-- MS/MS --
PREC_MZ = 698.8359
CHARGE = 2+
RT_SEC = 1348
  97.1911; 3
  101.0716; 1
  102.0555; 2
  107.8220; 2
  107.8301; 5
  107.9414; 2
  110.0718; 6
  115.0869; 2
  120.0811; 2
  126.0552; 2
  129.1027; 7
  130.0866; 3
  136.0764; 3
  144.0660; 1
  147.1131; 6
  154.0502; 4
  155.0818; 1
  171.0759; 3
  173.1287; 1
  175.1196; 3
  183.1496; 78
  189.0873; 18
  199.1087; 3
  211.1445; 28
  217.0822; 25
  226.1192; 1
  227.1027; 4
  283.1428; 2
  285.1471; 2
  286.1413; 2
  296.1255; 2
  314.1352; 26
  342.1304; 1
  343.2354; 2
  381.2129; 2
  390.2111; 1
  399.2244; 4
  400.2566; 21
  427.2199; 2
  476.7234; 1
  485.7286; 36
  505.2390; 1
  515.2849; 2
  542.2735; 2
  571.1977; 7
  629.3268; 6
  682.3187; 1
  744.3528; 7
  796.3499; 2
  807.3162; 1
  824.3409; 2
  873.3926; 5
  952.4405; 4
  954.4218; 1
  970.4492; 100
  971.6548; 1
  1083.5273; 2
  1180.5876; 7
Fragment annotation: 147.1131: y1 +K, 343.2354: y3 +PV, 400.2566: y4 +G, 515.2849: y5 +D, 629.3268: y6 +N, 744.3528: y7 +D, 873.3926: y8 +E, 970.4492: y9 +P, 485.7286: y9++, 1083.5273: y10 +I, 542.2735: y10++, 1180.5876: y11 +P, 217.0822: b2 +SE, 314.1352: b3 +P, 427.2199: b4 +I, 129.1027: y1-H2O, 130.0866: y1-NH3, 952.4405: y9-H2O, 476.7234: y9-H2O++, 296.1255: b3-H2O, 189.0873: a2, 286.1413: a3, 399.2244: a4, 155.0818: internal-GP, 183.1496: internal-PI-CO, 199.1087: internal-EP-CO, 211.1445: internal-PI, 227.1027: internal-EP, 342.1304: internal-PED, 571.1977: internal-PEDND, 102.0555: immonium E
Leading candidate: SEPIPEDNDGPVK
Est. probability: 0.99
PTMs: none
Calculated monoisotopic mass: 1395.6518 Da
Bond coverage: 10 of 12
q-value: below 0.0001
Observed mass: 1395.657 Da
Residues whose order the peaks leave open: S1-E2, P11-V12

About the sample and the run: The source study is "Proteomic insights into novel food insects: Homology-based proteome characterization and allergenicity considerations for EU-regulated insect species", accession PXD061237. Conditions of this sample: material: dried whole insect powder. Protein cleavage by trypsin. Run on Q Exactive HF.